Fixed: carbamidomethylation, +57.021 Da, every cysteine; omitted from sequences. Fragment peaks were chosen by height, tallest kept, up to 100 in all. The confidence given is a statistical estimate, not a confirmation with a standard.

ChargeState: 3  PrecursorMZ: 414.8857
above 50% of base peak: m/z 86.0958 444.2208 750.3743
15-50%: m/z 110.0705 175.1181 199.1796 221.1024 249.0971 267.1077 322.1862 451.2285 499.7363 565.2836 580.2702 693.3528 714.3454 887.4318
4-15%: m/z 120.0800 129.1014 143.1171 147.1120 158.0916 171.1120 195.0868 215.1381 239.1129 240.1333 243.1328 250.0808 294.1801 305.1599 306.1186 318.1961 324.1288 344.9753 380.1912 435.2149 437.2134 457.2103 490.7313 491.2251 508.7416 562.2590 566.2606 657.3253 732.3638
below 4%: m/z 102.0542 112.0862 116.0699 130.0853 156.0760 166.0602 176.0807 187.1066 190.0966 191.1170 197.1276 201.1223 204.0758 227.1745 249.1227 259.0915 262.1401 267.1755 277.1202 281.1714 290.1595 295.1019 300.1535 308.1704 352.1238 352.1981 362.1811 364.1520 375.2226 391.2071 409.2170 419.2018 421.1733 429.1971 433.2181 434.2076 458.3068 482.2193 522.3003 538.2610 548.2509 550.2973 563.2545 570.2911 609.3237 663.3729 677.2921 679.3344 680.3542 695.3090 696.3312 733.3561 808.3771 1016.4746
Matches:
  LIEHGLEEFR [very strong, 99%]
Elemental formula: C56H87N15O17
Theoretical neutral mass: 1241.6404 Da
Mass error: -4.2 ppm
Intensity explained: 75%
Order not shown by the fragments: none
Peaks accounted for: 86.10 is immonium L/I | 102.05 is immonium E | 110.07 is immonium H | 112.09 is immonium R-NH3 | 120.08 is immonium F | 143.12 is internal GL-CO | 158.09 is y1-NH3 | 171.11 is internal GL | 175.12 is y1 | 195.09 is internal HG | 199.18 is a2 | 215.14 is internal IE-CO | 227.17 is b2 | 239.11 is internal EH-CO | 243.13 is internal IE | 249.10 is internal EH-H2O | 259.09 is internal EE | 267.11 is internal EH | 300.15 is internal GLE | 305.16 is y2-NH3 | 306.12 is internal EHG-H2O | 308.17 is internal HGL | 322.19 is y2 | 324.13 is internal EHG | 362.18 is internal IEH-H2O | 380.19 is internal IEH | 429.20 is internal GLEE | 433.22 is y3-H2O | 435.21 is y7-H2O++ | 437.21 is internal IEHG | 444.22 is y7++ | 451.23 is y3 | 499.74 is y8-H2O++ | 508.74 is y8++ | 522.30 is a5 | 550.30 is b5 | 562.26 is y4-H2O | 565.28 is y9++ | 580.27 is y4 | 693.35 is y5 | 732.36 is y6-H2O | 750.37 is y6 | 887.43 is y7 | 1016.47 is y8

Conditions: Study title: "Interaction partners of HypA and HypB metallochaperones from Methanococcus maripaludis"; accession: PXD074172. Taxon: Methanococcus maripaludis. For digestion, trypsin was used. Which instrument? Orbitrap Fusion Lumos.